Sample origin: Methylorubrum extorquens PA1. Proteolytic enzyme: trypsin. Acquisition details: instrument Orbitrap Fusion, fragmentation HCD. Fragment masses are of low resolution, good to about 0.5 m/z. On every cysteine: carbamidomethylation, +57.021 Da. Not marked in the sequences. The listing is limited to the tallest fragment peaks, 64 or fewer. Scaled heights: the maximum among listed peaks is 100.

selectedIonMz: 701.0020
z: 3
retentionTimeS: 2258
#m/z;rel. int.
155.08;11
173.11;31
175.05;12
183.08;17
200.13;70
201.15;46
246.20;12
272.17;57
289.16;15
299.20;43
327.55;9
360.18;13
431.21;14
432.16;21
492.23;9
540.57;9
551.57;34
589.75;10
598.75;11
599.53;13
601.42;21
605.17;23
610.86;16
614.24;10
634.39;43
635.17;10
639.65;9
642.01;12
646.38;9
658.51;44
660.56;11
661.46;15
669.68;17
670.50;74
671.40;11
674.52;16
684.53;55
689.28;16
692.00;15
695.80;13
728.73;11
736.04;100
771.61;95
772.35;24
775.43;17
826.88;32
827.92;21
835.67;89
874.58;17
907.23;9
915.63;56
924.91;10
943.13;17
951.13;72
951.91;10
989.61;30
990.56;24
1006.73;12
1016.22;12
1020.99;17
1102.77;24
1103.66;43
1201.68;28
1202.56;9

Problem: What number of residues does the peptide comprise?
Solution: It contains 19 residues.

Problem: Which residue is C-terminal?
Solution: Residue: arginine (R).

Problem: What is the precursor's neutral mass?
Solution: 2099.984 Da, the result of (m/z minus 1.00728) times 3.

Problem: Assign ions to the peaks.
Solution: y1 +R at 175.05; y6 at 674.52; y10^2+ at 598.75; y11^2+ +S at 642.01; y12^2+ +G at 670.50; y13^2+ +M at 736.04; y14^2+ +A at 771.61; y15^2+ +Q at 835.67; y16^2+ +C at 915.63; y16^3+ at 610.86; y17^2+ +A at 951.13; y17^3+ at 634.39; b3 +AEA at 272.17; b4 +C at 432.16; y12-H2O^2+ at 661.46; b2-H2O at 183.08; a2 at 173.11; b6-NH3 or b17^3+ at 614.24

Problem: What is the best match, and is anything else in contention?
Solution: AEACQAMGSDRLHGEILSR (prob. 0.99)

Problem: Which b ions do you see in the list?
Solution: b3 and b4.